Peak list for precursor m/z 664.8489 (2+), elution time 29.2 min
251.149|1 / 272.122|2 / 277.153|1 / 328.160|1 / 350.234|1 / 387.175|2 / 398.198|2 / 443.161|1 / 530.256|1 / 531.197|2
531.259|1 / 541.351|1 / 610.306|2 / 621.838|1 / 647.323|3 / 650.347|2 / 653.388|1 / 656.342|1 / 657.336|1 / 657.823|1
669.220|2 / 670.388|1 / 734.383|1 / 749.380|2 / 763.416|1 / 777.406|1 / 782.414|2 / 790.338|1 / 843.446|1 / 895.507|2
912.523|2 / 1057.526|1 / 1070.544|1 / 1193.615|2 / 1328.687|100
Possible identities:
- SAGSNLEELRPR | good, 90%
Mods: none; Chemical formula: C54H93N19O20; Calculated monoisotopic mass: 1327.6844 Da; Error: -0.9 ppm; Share of listed intensity explained: 74%; Measured neutral mass: 1327.683 Da
Annotation: 530.256 b6, 541.351 y4, 656.342 p-NH3(2+), 782.414 y6-NH3, 895.507 y7-NH3, 912.523 y7, 1057.526 b10, 1328.687 p

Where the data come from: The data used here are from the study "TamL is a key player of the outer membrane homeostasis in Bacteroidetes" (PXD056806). The sample analysed here came from Flavobacterium johnsoniae. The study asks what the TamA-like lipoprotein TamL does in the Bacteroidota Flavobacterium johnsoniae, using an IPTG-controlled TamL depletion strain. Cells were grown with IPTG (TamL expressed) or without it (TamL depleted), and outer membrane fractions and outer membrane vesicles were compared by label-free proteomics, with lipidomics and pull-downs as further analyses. Experimental condition: medium: CYE medium. enzyme=trypsin. The spectra were recorded on timsTOF Pro.